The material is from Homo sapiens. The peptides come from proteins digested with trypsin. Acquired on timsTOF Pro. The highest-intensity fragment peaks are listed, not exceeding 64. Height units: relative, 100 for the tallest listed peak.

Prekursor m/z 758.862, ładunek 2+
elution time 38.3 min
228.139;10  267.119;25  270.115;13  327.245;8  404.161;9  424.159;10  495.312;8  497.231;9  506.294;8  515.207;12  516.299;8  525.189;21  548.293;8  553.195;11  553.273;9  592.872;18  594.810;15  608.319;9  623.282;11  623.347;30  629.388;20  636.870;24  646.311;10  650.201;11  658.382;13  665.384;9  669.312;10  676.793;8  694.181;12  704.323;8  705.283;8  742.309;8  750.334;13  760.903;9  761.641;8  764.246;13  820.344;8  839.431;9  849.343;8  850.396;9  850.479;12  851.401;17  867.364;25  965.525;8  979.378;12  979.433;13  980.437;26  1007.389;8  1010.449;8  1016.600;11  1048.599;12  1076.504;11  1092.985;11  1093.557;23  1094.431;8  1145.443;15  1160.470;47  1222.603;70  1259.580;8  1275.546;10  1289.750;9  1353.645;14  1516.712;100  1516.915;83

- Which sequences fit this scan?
  YMEENNLEHIPK (prob. 99%)

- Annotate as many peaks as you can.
  267.119 = a2+, 424.159 = b3+, 553.195 = b4+, 623.347 = y5+, 650.201 = b5-NH3+, 676.793 = b11-H2O++, 750.334 = prec-NH3++, 764.246 = b6-NH3+, 850.479 = y7+, 1093.557 = y9+, 1160.470 = b9+, 1222.603 = y10+, 1353.645 = y11+, 1516.712 = prec+

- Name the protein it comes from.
  Oxysterol-binding protein-related protein 6 (OSBPL6, Q9BZF3), residues 885 to 896.

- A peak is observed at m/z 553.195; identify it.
  mz=553.195; ion=b4+; description=the first 4 residues (YMEE), charge 1+

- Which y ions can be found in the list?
  y5, y7, y9, y10 and y11.